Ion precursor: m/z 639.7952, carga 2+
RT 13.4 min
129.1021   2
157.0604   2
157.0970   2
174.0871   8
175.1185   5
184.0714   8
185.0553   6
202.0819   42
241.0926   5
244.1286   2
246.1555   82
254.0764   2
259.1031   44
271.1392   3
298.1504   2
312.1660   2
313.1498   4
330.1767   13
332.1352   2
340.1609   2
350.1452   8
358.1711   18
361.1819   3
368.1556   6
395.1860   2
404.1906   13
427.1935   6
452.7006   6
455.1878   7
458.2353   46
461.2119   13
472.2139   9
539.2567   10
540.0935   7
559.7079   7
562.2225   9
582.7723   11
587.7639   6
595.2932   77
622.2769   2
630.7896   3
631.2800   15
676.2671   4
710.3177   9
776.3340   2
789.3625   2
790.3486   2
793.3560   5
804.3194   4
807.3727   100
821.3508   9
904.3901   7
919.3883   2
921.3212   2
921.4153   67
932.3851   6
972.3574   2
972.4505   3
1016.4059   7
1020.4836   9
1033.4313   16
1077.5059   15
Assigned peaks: 175.1185 (y1 +R), 246.1555 (y2 +A), 361.1819 (y3 +D), 458.2353 (y4 +P), 595.2932 (y5 +H), 710.3177 (y6 +D), 807.3727 (y7 +P), 404.1906 (y7 2+), 921.4153 (y8 +N), 461.2119 (y8 2+), 1020.4836 (y9 +V), 1077.5059 (y10 +G), 539.2567 (y10 2+), 582.7723 (y11 2+ +S), 202.0819 (b2 +NS), 259.1031 (b3 +G), 358.1711 (b4 +V), 472.2139 (b5 +N), 821.3508 (b8 +PDH), 1033.4313 (b10 +PD), 789.3625 (y7-H2O), 790.3486 (y7-NH3), 395.1860 (y7-H2O 2+), 904.3901 (y8-NH3), 452.7006 (y8-NH3 2+), 184.0714 (b2-H2O), 185.0553 (b2-NH3), 241.0926 (b3-H2O), 340.1609 (b4-H2O), 455.1878 (b5-NH3), 804.3194 (b8-NH3), 1016.4059 (b10-NH3), 174.0871 (a2), 330.1767 (a4), 793.3560 (a8), 630.7896 (p-H2O 2+), 631.2800 (p-NH3 2+), 129.1021 (int. GV-CO), 157.0970 (int. GV), 244.1286 (int. SGV), 271.1392 (int. GVN), 350.1452 (int. PDH), 562.2225 (int. PDHPD)
Best candidate: NSGVNPDHPDAR (0.99)
Mods: none | Molecular formula: C51H79N19O20 | Monoisotopic mass: 1277.5749 Da | Bond coverage: 11 of 11 | Taxon: Spironucleus salmonicida | Measured neutral mass: 1277.576 Da

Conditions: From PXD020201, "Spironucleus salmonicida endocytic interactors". The origin of the sample is Spironucleus salmonicida. The sample: extract: native anti-HA co-immunoprecipitation eluate. Proteins were proteolysed with trypsin. The instrument was Orbitrap Fusion Lumos.